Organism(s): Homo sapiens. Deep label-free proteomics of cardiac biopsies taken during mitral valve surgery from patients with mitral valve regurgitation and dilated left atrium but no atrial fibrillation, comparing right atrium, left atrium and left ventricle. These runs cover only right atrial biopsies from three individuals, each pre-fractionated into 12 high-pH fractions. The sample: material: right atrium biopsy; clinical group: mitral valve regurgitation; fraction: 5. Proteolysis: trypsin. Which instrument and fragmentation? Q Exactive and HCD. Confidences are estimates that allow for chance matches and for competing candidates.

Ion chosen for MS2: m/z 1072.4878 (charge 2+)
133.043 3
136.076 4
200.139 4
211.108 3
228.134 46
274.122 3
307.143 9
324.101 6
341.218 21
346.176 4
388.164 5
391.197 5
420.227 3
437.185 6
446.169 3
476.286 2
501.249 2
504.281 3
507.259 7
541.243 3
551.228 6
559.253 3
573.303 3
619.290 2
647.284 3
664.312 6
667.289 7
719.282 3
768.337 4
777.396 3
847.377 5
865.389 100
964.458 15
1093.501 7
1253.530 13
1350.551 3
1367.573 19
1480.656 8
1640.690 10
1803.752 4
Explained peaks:
- y2 +C[Carbamidomethyl]K, 307.143
- y3 +L, 420.227
- y4 +S, 507.259
- y5 +C[Carbamidomethyl], 667.289
- y6 +T, 768.337
- y7 +P, 865.389
- y8 +V, 964.458
- y9 +E, 1093.501
- y10 +C[Carbamidomethyl], 1253.530
- y11 +N, 1367.573
- y12 +L, 1480.656
- y13 +C[Carbamidomethyl], 1640.690
- y14 +Y, 1803.752
- b2 +IN, 228.134
- b3 +I, 341.218
- b4 +Y, 504.281
- b5 +C[Carbamidomethyl], 664.312
- b6 +L, 777.396
- y7-H2O, 847.377
- y11-NH3, 1350.551
- b2-NH3, 211.108
- b5-NH3, 647.284
- a2, 200.139
- a4, 476.286
- internal C[Carbamidomethyl]L, 274.122
- internal YC[Carbamidomethyl], 324.101
- internal C[Carbamidomethyl]LN, 388.164
- internal NIY, 391.197
- internal IYC[Carbamidomethyl], 437.185
- internal PTC[Carbamidomethyl]S, 446.169
- internal NIYC[Carbamidomethyl], 551.228
- internal PTC[Carbamidomethyl]SL, 559.253
- internal PTC[Carbamidomethyl]SLC[Carbamidomethyl], 719.282
- immonium C(cam), 133.043
- immonium Y, 136.076
Candidate sequences:
  INIYC[Carbamidomethyl]LNC[Carbamidomethyl]EVPTC[Carbamidomethyl]SLC[Carbamidomethyl]K - 99%
Modifications: carbamidomethylation on C5, carbamidomethylation on C8, carbamidomethylation on C13 and carbamidomethylation on C16
Formula: C89H146N24O29S4
Explained intensity: 96%
From protein: Tripartite motif-containing protein 55 (TRIM55, Q9BYV6)
Position in protein: 132-148
Protein's organism: Homo sapiens
Order not fixed by the main ion series: I1-N2, C16-K17